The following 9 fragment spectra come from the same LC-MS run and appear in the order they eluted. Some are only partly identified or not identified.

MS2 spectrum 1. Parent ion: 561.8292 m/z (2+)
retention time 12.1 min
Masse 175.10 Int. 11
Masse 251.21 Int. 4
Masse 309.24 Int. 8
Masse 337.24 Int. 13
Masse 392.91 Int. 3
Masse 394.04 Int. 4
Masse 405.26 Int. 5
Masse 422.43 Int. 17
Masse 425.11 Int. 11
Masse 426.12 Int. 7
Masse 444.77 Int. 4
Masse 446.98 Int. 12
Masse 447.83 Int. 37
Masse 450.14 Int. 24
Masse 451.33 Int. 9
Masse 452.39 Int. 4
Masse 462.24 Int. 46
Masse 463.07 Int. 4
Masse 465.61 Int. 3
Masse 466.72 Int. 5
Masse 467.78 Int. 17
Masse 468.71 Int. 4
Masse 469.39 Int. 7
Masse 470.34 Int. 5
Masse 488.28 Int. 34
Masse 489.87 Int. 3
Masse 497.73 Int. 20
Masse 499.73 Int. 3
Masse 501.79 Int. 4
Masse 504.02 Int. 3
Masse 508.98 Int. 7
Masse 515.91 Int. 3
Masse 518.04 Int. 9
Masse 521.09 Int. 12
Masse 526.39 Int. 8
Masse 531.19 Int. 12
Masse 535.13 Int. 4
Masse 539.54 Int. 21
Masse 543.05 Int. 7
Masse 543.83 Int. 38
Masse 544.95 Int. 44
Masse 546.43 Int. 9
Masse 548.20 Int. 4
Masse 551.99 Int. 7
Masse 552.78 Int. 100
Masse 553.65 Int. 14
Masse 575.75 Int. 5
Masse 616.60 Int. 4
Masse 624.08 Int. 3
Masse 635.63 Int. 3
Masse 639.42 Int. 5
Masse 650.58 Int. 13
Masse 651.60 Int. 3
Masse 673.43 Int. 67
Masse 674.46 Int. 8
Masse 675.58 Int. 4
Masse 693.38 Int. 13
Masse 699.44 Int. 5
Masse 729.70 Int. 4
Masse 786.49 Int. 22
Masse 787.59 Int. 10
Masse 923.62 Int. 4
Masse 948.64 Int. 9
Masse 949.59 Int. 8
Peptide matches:
#1 AGAHLK(+57.02)GGAKR [45%]
#2 AGAHLKGGAK(+57.02)R [30%]
#3 none of these [25%]
Peaks accounted for, taking the likeliest candidate: 175.10 y1 | 488.28 y5 | 673.43 y6 | 786.49 y7 | 923.62 y8 | 462.24 y8++ | 497.73 y9++ | 526.39 y10++ | 450.14 b5 | 948.64 b10 | 309.24 a4 or b6-H2O++ | 337.24 b4 or y6++ | 552.78 prec-H2O++ | 451.33 b5 isotope | 787.59 y7 isotope

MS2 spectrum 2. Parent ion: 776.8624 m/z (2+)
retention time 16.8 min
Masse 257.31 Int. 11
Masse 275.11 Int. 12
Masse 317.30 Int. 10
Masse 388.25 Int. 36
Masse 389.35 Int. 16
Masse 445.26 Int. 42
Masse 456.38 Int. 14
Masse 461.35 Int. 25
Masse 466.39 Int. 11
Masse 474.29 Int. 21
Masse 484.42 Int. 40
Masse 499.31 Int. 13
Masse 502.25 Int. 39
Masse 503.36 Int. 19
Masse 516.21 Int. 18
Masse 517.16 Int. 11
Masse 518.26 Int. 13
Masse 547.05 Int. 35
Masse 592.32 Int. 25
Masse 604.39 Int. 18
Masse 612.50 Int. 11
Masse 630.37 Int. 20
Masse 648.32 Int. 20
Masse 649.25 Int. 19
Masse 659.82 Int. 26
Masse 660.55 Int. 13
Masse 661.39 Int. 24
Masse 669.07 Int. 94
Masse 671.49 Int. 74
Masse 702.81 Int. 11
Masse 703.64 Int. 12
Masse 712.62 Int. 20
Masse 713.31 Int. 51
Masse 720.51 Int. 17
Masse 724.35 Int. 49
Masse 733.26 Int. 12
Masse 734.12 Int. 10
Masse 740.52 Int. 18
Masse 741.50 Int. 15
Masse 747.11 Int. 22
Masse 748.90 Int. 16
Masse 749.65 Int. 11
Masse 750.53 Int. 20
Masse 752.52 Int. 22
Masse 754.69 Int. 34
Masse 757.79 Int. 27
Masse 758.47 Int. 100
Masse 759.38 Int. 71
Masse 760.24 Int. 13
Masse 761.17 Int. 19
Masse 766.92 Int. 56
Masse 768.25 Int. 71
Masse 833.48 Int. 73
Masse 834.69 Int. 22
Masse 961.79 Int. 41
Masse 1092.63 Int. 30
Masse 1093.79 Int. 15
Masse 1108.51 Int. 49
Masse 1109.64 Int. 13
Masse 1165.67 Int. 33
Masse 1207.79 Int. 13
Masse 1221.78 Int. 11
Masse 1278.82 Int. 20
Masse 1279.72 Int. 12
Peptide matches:
#1 SEEDMKGSE(+57.02)DLKK [50%]
#2 SEEDMKGSEDLK(+57.02)K [10%]
#3 SEEDMKGSED(+57.02)LKK [5%]
#4 none of these [35%]
Peaks accounted for, taking the likeliest candidate: 275.11 y2 | 388.25 y3 | 833.48 y7 | 961.79 y8 | 1092.63 y9 | 547.05 y9++ | 1207.79 y10 | 604.39 y10++ | 669.07 y11++ | 461.35 b4 | 592.32 b5 | 720.51 b6 | 1165.67 b10 | 1278.82 b11 | 257.31 y2-H2O | 768.25 prec-H2O++ | 1093.79 y9 isotope | 1279.72 b11 isotope

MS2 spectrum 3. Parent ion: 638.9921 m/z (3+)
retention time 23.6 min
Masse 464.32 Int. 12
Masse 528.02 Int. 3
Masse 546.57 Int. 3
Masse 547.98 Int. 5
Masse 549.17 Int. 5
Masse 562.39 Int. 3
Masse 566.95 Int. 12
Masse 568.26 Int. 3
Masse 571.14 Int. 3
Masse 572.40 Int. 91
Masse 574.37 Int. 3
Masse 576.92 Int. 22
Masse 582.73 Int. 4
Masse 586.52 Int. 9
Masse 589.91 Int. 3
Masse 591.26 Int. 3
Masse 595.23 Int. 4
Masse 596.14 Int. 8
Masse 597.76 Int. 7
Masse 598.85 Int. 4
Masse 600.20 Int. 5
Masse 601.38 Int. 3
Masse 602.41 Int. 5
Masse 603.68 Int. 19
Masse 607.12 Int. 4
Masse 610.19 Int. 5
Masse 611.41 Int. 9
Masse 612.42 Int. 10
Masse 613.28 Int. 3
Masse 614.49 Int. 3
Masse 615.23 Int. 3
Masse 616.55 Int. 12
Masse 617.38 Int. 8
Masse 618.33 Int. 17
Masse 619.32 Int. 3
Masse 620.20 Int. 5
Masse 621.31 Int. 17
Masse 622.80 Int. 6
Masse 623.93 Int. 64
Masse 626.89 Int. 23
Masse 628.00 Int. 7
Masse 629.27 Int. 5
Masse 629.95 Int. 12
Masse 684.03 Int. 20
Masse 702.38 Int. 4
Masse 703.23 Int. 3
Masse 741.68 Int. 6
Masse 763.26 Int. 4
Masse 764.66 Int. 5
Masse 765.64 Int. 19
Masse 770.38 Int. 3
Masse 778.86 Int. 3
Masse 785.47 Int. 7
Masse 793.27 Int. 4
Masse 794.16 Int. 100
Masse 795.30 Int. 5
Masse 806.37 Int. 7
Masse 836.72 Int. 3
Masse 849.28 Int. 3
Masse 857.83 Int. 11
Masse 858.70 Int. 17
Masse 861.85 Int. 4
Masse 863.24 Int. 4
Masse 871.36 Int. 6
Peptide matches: no peptide assigned

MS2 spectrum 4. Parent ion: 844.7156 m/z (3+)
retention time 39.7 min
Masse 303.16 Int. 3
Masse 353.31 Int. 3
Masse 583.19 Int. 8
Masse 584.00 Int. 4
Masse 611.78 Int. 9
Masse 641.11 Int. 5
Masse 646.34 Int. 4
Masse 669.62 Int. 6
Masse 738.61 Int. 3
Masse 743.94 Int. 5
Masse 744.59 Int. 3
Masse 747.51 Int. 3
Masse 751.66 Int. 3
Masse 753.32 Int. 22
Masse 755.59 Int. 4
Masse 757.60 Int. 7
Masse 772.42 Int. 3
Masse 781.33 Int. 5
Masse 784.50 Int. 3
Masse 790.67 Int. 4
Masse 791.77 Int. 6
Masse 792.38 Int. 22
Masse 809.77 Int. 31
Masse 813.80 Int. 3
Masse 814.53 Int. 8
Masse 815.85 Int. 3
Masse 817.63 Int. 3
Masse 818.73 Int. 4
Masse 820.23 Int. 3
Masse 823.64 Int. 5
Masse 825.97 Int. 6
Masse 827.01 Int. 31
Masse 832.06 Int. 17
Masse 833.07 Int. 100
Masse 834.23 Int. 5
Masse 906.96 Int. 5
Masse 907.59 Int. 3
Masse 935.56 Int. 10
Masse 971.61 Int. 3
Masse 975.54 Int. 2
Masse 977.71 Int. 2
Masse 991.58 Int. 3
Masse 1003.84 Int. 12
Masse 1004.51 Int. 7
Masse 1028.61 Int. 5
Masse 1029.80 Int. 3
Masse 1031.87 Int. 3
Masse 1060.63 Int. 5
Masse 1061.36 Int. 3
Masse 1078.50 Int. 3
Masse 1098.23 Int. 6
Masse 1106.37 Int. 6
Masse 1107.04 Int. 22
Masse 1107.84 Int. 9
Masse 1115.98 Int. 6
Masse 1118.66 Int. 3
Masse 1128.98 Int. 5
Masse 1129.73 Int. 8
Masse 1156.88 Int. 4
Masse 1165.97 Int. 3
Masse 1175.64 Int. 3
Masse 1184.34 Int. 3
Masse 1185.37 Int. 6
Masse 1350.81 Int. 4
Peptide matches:
#1 QFHLHWGSSDDH(+57.02)GSEHTVDGVK [30%]
#2 QFHLHWGSSDD(+57.02)HGSEHTVDGVK [15%]
#3 QFHLHWGSSD(+57.02)DHGSEHTVDGVK [15%]
#4 QFHLH(+57.02)WGSSDDHGSEHTVDGVK [10%]
#5 none of these [30%]
Peaks accounted for, taking the likeliest candidate: 303.16 y3 | 755.59 y7 | 971.61 y9 | 1028.61 y10 | 611.78 y11++ | 935.56 y17++ | 1003.84 y18++ | 1060.63 y19++ | 1128.98 y20++ | 781.33 b13++ | 646.34 b5-NH3 | 975.54 b8-H2O | 753.32 b12++ or y20+++ | 1029.80 y10 isotope

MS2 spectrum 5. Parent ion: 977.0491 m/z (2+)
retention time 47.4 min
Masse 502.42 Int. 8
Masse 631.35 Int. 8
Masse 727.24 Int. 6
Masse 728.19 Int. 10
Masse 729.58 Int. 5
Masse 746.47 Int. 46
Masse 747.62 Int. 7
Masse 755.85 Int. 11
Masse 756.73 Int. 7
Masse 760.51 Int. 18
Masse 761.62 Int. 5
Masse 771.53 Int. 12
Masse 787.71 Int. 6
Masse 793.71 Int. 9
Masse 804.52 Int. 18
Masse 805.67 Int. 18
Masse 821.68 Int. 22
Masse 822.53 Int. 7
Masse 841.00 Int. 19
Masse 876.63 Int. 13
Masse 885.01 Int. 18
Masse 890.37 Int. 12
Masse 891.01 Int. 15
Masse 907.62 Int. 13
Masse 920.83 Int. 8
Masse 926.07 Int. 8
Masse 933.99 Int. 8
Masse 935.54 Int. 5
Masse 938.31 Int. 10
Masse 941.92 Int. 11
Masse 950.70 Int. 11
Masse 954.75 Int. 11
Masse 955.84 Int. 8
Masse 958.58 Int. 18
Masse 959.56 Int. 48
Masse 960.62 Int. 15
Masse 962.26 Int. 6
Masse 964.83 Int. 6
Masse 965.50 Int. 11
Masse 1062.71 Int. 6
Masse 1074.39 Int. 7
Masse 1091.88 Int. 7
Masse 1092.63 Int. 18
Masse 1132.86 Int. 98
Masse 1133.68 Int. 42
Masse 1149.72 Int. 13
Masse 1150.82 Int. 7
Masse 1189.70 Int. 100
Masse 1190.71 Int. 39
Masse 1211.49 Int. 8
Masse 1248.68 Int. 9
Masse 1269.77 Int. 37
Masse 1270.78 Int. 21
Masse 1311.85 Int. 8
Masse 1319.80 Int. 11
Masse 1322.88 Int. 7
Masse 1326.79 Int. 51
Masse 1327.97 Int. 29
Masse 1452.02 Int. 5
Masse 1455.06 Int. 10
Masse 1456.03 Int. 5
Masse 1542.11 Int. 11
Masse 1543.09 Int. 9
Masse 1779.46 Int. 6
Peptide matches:
#1 LANLSKHPK(+57.02)FEEILTR [60%]
#2 LANLSK(+57.02)HPKFEEILTR [5%]
#3 LANLSKH(+57.02)PKFEEILTR [5%]
#4 none of these [30%]
Peaks accounted for, taking the likeliest candidate: 502.42 y4 | 631.35 y5 | 760.51 y6 | 907.62 y7 | 1092.63 y8 | 1189.70 y9 | 1326.79 y10 | 1455.06 y11 | 728.19 y11++ | 771.53 y12++ | 885.01 y14++ | 920.83 y15++ | 1322.88 b11 | 1452.02 b12 | 746.47 b7-H2O | 761.62 y6 isotope | 1190.71 y9 isotope | 1327.97 y10 isotope | 1456.03 y11 isotope

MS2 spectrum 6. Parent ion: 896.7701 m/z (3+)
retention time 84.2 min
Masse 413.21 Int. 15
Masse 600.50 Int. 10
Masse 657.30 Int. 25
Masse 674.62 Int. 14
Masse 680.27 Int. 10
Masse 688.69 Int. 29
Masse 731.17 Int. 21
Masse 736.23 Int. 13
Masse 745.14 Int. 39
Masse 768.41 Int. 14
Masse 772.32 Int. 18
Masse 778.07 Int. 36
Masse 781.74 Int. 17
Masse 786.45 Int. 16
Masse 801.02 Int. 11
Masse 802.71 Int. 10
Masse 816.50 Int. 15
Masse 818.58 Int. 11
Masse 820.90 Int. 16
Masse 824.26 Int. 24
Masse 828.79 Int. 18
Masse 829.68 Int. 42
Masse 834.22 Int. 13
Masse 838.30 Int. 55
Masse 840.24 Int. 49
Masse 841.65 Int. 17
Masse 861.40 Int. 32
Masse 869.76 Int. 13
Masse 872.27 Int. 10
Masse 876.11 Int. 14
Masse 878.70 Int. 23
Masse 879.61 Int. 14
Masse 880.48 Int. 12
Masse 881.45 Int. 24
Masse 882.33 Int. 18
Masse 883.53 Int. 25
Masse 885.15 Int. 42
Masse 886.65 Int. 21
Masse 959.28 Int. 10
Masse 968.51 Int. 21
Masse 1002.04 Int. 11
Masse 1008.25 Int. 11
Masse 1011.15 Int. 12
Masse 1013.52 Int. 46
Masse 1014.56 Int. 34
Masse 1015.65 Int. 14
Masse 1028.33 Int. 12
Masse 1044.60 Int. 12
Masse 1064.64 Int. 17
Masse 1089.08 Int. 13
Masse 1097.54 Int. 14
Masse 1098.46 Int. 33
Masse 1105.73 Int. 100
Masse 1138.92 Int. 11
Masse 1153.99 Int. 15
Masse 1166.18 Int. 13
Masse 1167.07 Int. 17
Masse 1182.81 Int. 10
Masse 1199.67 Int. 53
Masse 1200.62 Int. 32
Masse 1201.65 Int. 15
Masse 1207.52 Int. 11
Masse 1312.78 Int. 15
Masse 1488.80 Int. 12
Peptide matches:
#1 GIWHNYDKTFLIWINEEDHTR with an M+1 precursor [80%]
#2 none of these [20%]
Peaks accounted for: 413.21 y3 | 657.30 y5 | 786.45 y6 | 1013.52 y8 | 1199.67 y9 | 600.50 y9++ | 1312.78 y10 | 959.28 y15++ | 1166.18 y18++ | 688.69 b11++ | 1488.80 b12 | 745.14 b12++ | 838.30 b13++ | 768.41 y6-H2O | 778.07 y18+++ or y12-H2O++ | 1097.54 b9-H2O or y17++ | 1200.62 y9 isotope

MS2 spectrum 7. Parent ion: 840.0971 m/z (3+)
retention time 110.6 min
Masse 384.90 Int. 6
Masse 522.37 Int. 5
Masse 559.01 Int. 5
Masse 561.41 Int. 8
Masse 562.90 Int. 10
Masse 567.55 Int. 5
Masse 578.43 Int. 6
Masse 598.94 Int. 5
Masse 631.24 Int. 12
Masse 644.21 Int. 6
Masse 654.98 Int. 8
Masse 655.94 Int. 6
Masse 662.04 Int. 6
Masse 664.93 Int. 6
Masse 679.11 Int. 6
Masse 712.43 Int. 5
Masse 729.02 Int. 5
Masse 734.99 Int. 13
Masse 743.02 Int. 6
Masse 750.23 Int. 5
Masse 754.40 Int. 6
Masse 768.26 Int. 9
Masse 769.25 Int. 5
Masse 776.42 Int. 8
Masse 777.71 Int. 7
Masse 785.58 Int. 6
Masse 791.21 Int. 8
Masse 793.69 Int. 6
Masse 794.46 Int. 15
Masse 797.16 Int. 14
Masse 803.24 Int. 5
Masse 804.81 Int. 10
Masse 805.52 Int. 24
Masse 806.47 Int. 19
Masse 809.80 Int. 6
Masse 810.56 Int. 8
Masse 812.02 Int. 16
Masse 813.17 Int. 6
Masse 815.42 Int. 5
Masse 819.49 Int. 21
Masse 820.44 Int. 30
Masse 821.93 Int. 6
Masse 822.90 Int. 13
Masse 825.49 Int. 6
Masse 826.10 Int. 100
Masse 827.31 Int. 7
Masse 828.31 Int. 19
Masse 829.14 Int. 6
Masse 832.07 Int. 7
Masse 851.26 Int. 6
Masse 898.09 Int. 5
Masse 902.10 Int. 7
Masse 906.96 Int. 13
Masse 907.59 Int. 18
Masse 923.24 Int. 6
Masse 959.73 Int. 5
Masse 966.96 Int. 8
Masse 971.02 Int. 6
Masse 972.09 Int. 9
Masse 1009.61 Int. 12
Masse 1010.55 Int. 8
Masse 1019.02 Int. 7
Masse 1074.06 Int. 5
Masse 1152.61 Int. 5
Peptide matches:
#1 (+43.01)-SGENFKLLYDLADQLHAAVGASR [75%]
#2 none of these [25%]
Peaks accounted for: 631.24 y7 | 768.26 y8 | 1009.61 y10 | 562.90 y11++ | 654.98 y13++ | 712.43 y14++ | 906.96 y17++ | 734.99 y20+++ | 797.16 y22+++ | 810.56 b14-H2O++ | 819.49 b14++ or b7 | 769.25 y8 isotope | 1010.55 y10 isotope

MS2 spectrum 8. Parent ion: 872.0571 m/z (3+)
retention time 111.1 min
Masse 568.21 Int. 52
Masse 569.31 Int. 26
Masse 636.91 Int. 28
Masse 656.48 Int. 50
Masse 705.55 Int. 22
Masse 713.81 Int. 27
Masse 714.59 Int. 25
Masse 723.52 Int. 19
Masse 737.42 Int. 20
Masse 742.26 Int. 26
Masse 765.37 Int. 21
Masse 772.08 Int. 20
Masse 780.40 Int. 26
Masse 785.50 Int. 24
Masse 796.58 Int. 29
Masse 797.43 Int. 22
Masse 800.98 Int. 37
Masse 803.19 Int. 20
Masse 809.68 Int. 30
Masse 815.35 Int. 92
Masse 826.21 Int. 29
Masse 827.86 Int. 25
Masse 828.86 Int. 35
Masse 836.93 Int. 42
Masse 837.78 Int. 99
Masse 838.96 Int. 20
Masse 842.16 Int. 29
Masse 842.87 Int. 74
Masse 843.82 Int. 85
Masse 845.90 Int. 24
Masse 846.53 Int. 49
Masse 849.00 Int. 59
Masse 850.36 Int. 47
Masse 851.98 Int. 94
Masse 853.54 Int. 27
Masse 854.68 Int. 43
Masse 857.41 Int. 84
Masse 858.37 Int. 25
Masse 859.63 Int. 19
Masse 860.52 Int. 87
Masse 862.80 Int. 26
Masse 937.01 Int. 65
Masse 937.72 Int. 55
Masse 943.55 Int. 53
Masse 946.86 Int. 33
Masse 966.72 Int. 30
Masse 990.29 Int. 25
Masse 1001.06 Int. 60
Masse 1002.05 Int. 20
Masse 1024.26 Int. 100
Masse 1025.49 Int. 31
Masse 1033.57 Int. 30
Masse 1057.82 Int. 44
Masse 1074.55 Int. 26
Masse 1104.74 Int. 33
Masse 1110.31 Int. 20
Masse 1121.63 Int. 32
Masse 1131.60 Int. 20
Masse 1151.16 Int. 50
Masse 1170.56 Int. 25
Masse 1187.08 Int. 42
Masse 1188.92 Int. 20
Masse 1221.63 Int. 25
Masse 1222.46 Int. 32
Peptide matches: no confident match

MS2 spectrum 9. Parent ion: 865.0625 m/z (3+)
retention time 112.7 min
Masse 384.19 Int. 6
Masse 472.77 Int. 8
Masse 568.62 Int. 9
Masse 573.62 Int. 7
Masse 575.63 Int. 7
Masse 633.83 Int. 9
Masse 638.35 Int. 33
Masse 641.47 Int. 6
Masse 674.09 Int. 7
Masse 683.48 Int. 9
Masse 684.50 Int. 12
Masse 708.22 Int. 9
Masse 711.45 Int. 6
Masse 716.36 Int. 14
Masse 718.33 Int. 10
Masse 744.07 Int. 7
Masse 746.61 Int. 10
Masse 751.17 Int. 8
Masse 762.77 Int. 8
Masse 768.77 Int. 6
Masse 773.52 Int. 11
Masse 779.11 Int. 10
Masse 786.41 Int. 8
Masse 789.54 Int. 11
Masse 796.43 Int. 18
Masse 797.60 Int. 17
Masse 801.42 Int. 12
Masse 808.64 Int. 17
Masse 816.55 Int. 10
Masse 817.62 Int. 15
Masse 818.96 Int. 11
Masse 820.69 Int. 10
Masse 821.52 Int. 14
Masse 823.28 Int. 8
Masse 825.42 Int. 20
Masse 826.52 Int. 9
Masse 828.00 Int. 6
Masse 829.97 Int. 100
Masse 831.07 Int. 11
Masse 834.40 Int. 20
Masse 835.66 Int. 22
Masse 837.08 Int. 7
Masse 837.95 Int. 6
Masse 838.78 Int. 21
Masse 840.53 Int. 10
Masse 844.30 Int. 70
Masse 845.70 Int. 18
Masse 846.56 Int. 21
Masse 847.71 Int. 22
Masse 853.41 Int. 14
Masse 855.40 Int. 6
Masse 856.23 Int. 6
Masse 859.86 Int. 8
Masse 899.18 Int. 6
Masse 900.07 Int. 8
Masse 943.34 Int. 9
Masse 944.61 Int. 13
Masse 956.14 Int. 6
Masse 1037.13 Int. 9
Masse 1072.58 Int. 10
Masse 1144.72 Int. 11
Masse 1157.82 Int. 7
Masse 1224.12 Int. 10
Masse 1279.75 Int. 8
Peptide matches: no peptide assigned

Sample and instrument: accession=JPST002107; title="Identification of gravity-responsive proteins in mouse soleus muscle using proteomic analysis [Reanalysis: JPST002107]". Material from Mus musculus was analysed. Protease for the digest: trypsin. Instrument: LTQ Orbitrap Elite (fragmentation by CID). Fragment tolerance: 0.5 m/z.